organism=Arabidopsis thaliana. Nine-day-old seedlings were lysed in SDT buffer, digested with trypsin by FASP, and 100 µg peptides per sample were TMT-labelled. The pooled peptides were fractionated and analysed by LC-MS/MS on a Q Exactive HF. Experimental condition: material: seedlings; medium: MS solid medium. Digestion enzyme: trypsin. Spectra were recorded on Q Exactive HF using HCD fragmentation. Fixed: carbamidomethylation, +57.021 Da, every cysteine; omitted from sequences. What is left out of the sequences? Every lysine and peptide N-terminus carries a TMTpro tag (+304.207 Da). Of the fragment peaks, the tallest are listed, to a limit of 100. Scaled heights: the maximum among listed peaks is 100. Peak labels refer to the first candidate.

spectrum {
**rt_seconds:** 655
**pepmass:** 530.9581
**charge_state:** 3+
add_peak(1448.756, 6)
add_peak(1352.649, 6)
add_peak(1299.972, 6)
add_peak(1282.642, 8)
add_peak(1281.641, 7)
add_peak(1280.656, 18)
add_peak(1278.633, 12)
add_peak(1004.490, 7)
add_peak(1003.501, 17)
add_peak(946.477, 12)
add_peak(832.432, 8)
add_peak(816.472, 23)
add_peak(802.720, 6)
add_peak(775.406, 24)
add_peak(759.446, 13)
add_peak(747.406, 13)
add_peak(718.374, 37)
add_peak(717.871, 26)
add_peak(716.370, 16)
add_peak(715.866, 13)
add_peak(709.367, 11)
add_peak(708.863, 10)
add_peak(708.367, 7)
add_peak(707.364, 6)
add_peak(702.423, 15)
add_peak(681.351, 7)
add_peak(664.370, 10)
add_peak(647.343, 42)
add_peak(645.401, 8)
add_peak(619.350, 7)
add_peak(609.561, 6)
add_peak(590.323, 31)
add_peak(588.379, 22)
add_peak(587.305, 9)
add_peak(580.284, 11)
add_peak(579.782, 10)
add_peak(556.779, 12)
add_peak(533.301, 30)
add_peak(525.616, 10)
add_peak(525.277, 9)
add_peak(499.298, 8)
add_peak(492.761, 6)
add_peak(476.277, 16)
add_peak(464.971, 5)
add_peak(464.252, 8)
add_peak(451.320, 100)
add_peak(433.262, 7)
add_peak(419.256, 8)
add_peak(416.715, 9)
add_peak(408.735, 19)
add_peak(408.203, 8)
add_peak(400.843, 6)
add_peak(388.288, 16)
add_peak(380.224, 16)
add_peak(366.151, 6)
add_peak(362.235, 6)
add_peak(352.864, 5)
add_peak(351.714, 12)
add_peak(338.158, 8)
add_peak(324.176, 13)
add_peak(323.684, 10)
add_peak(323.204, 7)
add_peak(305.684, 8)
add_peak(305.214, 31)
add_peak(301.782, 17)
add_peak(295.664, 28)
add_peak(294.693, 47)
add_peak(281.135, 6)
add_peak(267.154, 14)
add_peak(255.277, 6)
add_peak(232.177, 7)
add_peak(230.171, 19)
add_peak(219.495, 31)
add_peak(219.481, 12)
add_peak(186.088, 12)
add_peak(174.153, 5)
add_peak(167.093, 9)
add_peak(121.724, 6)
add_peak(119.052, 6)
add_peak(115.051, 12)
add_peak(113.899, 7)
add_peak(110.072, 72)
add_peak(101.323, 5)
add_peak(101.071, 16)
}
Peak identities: {"451.32": "y1", "588.38": "y2", "294.69": "y2++", "645.40": "y3", "323.20": "y3++", "702.42": "y4", "351.71": "y4++", "759.45": "y5", "380.22": "y5++", "816.47": "y6", "408.74": "y6++", "362.24": "b1", "419.26": "b2", "476.28": "b3", "533.30": "b4", "590.32": "b5", "647.34": "b6", "775.41": "b7", "832.43": "b8", "946.48": "b10", "464.25": "y7-NH3++", "492.76": "y8-NH3++", "619.35": "a6", "747.41": "a7", "525.28": "prec-NH3+++", "115.05": "int GG", "186.09": "int GQ", "101.07": "immonium Q", "110.07": "immonium H", "305.21": "whole tag", "525.62": "prec-NH3+++ isotope"}
Ranked matches: {"GGGGGGQGGGGHK": 0.99}
Precursor mass error: +0.3 ppm; Share of listed intensity explained: 53%; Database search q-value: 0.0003; Neutral mass: 1589.852 Da